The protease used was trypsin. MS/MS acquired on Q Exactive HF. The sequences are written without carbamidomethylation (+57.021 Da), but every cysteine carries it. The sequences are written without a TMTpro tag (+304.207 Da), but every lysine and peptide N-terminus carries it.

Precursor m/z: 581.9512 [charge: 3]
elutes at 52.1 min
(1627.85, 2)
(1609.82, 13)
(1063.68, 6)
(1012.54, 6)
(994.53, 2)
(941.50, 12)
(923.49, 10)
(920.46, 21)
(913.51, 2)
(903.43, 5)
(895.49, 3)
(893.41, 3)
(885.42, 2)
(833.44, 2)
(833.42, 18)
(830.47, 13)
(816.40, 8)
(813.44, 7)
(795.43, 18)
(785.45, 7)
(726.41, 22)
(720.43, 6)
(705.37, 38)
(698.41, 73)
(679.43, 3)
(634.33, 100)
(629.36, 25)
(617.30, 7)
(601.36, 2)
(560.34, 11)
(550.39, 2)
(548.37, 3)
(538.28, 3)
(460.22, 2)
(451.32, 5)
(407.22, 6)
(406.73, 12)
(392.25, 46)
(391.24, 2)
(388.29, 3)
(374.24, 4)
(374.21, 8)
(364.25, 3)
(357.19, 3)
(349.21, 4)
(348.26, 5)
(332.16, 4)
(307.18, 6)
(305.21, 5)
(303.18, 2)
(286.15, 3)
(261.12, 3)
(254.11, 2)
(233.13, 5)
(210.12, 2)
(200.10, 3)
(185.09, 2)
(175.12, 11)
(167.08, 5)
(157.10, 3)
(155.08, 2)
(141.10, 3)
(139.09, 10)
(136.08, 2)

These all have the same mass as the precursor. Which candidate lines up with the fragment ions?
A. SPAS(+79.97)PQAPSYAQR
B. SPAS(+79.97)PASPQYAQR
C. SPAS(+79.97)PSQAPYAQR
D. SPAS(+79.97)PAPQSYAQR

Option: C; peptide: SPAS(+79.97)PSQAPYAQR.

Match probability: 0.99
Explained peaks:
Imm-Y 136.08
internal-PS-CO 157.10
internal-PS-H2O 167.08
y1 175.12
internal-PS 185.09
internal-QA 200.10
internal-PY-CO 233.13
internal-PY 261.12
y2-NH3 286.15
y2 303.18
cleaved tag 305.21
internal-APY 332.16
y3-NH3 357.19
a1 364.25
y3 374.21
b1 392.25
internal-QAPY 460.22
b3 560.34
y5-NH3 617.30
b4-H3PO4 629.36
y5 634.33
y6 705.37
b5-H3PO4 726.41
b6-H3PO4 813.44
y7-NH3 816.40
y7 833.42
b6-H2O 893.41
y8-NH3 903.43
y8 920.46
b7-H3PO4 941.50
b8-H3PO4 1012.54